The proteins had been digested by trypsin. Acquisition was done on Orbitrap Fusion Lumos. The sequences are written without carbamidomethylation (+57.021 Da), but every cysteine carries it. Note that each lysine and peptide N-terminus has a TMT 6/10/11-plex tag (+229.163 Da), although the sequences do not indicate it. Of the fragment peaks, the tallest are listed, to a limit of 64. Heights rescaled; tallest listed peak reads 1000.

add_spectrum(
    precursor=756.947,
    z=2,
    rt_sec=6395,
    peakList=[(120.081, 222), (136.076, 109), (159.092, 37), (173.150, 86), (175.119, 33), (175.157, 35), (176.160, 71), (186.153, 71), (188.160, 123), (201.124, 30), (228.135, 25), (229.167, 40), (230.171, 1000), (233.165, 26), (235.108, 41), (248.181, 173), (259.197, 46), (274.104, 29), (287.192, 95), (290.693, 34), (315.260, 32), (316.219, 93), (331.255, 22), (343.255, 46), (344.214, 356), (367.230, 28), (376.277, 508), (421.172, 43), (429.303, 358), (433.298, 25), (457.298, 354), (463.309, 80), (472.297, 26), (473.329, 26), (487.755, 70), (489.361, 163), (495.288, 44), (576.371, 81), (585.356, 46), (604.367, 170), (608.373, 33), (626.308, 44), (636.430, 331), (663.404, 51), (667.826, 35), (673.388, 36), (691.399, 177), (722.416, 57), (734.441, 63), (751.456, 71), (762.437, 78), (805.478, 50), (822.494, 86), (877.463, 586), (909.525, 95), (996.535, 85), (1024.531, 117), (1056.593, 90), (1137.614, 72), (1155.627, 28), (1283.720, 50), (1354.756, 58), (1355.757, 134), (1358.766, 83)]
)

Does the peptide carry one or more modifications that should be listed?
Nope.

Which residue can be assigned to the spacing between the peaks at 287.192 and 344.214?
For a gap of 57.022, the match is glycine (G), with residue mass 57.021.

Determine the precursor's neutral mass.
Mass (neutral) 1511.879 Da, computed as (m/z − 1.00728) × 2.

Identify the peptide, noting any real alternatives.
GGIFSADFLK 99%

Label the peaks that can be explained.
Imm-F	120.081
intact tag	230.171
int FS	235.108
a1	259.197
int SAD	274.104
b1	287.192
a2	316.219
b2	344.214
y1	376.277
int FSAD	421.172
a3	429.303
b3	457.298
y2	489.361
a4	576.371
b4	604.367
y3	636.430
a5	663.404
b5-H2O	673.388
b5	691.399
a6	734.441
y4	751.456
b6	762.437
y5	822.494
b7	877.463
y6	909.525
a8	996.535
b8	1024.531
y7	1056.593
b9	1137.614

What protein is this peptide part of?
BCL2/adenovirus E1B 19 kDa protein-interacting protein 3 (Bnip3, O55003), residues 147 to 156.

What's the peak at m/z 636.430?
The ion y3 gives the peak at m/z 636.430; it corresponds to the last 3 residues (FLK), charge 1+.